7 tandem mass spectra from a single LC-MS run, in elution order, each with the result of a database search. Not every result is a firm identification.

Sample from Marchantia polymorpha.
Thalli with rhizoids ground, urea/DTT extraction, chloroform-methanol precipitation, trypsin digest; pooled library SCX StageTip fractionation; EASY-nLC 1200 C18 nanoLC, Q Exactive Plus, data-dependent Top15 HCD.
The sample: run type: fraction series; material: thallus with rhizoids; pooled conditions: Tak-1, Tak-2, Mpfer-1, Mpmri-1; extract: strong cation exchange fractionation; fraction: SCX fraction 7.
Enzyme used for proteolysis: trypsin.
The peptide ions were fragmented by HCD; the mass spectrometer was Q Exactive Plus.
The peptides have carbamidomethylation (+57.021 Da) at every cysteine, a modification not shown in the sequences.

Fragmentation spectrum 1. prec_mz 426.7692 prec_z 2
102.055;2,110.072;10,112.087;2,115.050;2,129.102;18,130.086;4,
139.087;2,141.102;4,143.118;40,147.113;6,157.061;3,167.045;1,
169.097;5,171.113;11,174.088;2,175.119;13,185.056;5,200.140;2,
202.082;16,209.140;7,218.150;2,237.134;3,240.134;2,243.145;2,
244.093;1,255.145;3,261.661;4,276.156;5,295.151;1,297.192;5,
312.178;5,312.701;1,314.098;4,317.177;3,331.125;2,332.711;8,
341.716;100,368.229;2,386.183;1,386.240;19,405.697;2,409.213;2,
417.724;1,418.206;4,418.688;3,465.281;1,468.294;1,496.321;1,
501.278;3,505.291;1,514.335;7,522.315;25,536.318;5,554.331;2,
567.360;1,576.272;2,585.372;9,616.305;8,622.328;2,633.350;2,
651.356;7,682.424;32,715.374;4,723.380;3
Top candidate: AVPAKPAAK
Assignment confidence: fairly confident
Matched peaks:
mz,ion
341.716,y(7) 2+
143.118,a(2)
682.424,y(7)
386.240,y(4)
129.102,y(1)-H2O
171.113,b(2)
585.372,y(6)
514.335,y(5)
147.113,y(1)
536.318,internal PAKPAA
169.097,internal PA
297.192,internal PAK
141.102,internal PA-CO
130.086,y(1)-NH3
240.134,internal PAA
368.229,y(4)-H2O
200.140,y(2)-H2O
218.150,y(2)
465.281,internal PAKPA

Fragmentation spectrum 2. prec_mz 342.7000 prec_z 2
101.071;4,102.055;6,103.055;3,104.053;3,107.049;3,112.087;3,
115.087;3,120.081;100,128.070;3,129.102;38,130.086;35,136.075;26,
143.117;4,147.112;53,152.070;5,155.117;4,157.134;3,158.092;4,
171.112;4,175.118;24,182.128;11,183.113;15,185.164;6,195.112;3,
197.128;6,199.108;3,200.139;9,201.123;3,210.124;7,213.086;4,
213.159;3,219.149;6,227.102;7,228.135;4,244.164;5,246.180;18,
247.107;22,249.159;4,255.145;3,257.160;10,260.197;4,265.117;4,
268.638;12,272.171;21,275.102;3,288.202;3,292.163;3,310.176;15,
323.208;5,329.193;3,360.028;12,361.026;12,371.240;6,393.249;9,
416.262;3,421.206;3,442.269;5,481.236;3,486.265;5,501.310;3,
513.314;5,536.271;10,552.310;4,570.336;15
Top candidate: unassigned

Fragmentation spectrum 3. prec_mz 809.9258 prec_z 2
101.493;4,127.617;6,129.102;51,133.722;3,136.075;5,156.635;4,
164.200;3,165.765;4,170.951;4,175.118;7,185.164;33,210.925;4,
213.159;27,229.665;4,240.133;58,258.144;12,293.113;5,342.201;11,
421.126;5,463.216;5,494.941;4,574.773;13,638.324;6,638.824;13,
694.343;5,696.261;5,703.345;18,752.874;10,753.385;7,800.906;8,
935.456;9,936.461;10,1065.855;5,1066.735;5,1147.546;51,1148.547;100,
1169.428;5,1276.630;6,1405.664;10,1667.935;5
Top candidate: no reliable match

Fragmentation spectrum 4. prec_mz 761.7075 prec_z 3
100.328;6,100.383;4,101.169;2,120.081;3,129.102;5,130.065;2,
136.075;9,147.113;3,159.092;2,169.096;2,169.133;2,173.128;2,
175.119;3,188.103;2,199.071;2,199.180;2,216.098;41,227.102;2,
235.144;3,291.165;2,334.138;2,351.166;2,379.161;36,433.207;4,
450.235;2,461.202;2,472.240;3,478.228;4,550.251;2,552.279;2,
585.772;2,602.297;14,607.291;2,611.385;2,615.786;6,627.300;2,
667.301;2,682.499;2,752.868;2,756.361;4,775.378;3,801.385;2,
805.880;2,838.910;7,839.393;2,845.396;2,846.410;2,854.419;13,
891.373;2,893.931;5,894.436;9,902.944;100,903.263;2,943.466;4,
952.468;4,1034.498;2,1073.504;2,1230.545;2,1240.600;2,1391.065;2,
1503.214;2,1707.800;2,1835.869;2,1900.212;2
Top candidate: none found

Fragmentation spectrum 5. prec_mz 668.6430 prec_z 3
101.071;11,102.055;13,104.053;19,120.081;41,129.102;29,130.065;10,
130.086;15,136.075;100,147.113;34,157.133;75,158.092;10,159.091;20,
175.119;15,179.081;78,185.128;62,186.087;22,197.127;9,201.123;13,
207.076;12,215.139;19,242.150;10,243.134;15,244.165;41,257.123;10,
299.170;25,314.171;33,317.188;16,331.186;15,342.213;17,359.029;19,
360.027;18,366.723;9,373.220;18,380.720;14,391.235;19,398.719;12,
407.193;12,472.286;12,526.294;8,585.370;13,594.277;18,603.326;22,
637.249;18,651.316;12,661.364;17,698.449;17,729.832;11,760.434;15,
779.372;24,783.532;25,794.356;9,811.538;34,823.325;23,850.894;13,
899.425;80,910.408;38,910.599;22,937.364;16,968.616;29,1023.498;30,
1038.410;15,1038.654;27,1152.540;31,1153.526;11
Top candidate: unassigned

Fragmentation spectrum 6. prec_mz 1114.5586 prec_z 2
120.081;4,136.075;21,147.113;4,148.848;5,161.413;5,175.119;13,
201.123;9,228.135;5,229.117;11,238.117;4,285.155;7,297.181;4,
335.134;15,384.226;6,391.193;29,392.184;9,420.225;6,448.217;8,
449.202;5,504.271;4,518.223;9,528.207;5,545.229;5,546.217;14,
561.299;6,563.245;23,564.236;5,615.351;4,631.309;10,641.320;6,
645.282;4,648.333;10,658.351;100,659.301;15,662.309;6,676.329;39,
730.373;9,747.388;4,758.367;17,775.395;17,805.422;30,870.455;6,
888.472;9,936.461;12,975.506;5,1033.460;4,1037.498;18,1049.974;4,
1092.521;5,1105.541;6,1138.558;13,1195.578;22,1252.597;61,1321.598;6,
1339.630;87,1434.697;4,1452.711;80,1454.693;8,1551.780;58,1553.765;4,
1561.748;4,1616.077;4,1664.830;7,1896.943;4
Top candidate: not identified

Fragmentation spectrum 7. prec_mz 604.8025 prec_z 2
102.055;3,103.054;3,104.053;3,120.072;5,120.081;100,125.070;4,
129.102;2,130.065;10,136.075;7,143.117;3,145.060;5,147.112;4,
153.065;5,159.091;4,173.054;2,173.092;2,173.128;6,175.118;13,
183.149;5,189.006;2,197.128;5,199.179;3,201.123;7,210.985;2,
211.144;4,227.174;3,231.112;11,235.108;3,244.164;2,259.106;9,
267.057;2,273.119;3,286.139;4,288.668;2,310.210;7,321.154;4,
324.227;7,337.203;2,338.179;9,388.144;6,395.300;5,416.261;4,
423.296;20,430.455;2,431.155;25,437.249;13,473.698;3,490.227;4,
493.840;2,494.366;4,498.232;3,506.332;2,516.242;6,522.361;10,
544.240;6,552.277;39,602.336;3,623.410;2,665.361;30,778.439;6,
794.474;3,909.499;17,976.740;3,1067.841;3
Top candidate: unassigned